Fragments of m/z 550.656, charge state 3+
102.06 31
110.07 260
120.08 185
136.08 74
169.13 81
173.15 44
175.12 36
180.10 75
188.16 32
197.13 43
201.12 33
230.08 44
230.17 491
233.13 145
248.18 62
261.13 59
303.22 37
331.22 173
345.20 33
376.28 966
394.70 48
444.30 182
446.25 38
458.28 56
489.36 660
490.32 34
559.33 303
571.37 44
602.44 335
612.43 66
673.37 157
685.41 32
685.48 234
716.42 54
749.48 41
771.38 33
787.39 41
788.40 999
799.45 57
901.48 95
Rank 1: [+229.1629]-TLN[+0.9840]NDIM[+15.9949]LIK[+229.1629] 98%
PTMs: a TMT 6/10/11-plex tag on the N-terminus, deamidation on N3, oxidation on M7 and a TMT 6/10/11-plex tag on K10; Share of listed intensity explained: 77%; Cleavages seen: 9 of 9; Neutral mass: 1648.946 Da
Peak identities: {"788.40": "b5", "376.28": "y1", "489.36": "y2", "230.17": "whole tag", "602.44": "y3", "559.33": "b3", "685.48": "y4-CH4SO", "444.30": "b2", "331.22": "b1", "673.37": "b4", "233.13": "internal-IM[+15.9949]-CO", "901.48": "b6", "261.13": "internal-IM[+15.9949]", "230.08": "internal-N[+0.9840]N", "749.48": "y4", "303.22": "a1", "771.38": "b5-NH3"}

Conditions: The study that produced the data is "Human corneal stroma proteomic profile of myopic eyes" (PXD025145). This sample is of Homo sapiens origin. Experimental condition: run type: fraction series; material: corneal stroma tissue (surgical lenticule); clinical group: myopia; tmt channels: low myopia (3 pools) and high myopia (3 pools); fraction: fraction 8. Proteolysis was carried out with trypsin. MS instrument: Q Exactive | fragmentation: HCD.